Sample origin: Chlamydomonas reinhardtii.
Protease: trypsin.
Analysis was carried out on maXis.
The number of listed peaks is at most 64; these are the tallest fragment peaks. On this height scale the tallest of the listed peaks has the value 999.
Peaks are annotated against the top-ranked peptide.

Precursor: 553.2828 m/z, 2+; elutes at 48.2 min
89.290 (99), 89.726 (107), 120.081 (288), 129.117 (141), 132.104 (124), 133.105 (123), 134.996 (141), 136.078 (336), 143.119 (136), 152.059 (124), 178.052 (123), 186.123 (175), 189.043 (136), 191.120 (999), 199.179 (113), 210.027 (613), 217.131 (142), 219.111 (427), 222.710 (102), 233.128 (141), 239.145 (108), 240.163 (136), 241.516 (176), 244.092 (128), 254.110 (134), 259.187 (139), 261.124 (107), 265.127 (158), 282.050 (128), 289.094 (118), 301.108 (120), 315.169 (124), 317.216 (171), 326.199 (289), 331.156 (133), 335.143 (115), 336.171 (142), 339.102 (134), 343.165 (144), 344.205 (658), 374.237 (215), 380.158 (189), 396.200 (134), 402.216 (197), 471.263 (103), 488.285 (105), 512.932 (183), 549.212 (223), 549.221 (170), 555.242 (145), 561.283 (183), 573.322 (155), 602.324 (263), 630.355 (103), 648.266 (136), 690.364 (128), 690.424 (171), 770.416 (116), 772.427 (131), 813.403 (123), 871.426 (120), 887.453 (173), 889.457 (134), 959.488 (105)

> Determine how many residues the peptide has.
11 amino acid residues.

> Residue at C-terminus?
Leucine or isoleucine (L/I).

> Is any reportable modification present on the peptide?
None to report.

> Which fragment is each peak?
120.081 is Imm-F, 132.104 is y(1), 191.120 is a(2), 219.111 is b(2), 244.092 is int. ADG, 317.216 is y(3), 374.237 is y(4), 488.285 is y(5), 602.324 is y(6), 772.427 is y(8), 887.453 is y(9)

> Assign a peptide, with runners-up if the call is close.
FADGLNNGKGL [firm]

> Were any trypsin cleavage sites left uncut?
It contains 1, located after K9.

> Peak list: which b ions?
b2.